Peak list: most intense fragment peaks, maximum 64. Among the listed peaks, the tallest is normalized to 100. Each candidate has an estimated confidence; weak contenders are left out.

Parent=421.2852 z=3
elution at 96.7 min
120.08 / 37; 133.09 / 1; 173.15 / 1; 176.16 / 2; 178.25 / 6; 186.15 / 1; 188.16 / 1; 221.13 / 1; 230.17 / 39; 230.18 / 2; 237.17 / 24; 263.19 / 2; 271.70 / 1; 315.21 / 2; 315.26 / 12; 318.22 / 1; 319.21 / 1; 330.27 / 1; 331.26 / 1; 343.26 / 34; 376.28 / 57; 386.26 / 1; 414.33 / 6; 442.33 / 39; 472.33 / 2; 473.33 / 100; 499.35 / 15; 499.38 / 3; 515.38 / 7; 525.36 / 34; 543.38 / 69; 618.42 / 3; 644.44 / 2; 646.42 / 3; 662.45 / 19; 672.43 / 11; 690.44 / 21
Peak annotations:
| m/z | ion |
|---|---|
| 120.08 | imm(F) |
| 230.17 | tag ion |
| 237.17 | y2^2 |
| 315.26 | a1 |
| 343.26 | b1 |
| 376.28 | y1 |
| 414.33 | a2 |
| 442.33 | b2 |
| 473.33 | y2 |
| 515.38 | a3 |
| 525.36 | b3-H2O |
| 543.38 | b3 |
| 662.45 | a4 |
| 672.43 | b4-H2O |
| 690.44 | b4 |
Candidate: [TMT6plex]-LVTFVPK[TMT6plex]
Probability correct: 98%
Mods: a TMT 6/10/11-plex tag on the N-terminus and a TMT 6/10/11-plex tag on K7; Formula: C56[13C]8H106N10[15N]2O13; Matched intensity: 90%; Backbone bonds with an ion: 6 of 6; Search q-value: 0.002; Protein match: GTP cyclohydrolase 1 type 2 homolog (Dhaf_4214, B8FTX9); Residues: 138-144

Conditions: Species sampled: Desulfitobacterium hafniense DCB-2. Experimental condition: strain: DCB-2; material: cells; extract: OFF-Gel peptide fraction; fraction: 12. Peptides were produced with trypsin as the protease. Tandem mass spectra were obtained on Orbitrap Fusion Lumos by means of HCD fragmentation.